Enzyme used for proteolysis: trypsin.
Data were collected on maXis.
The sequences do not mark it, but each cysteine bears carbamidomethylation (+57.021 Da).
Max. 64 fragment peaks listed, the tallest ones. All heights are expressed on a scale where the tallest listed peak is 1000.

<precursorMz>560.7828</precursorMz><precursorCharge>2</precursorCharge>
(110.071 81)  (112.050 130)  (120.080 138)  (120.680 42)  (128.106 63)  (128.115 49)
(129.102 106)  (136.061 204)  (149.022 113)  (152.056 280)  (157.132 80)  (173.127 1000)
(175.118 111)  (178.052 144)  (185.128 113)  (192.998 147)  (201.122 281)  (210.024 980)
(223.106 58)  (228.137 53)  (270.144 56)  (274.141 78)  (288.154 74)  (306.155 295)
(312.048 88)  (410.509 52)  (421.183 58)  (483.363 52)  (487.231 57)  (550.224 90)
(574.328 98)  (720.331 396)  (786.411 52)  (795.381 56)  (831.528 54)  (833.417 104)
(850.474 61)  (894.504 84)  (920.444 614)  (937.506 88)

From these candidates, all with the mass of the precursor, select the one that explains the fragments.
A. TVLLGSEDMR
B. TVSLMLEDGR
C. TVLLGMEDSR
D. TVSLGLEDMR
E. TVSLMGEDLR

TVSLGLEDMR, listed as D. How many b and y ions does each candidate match? 6 for A, 6 for B, 3 for C, 9 for D and 6 for E.

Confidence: firm
Marked peaks: 173.13 [a2+] | 175.12 [y1+] | 201.12 [b2+] | 270.14 [b3-H2O+] | 288.15 [b3+] | 306.16 [y2+] | 421.18 [y3+] | 550.22 [y4+] | 720.33 [y6+] | 833.42 [y7+] | 920.44 [y8+]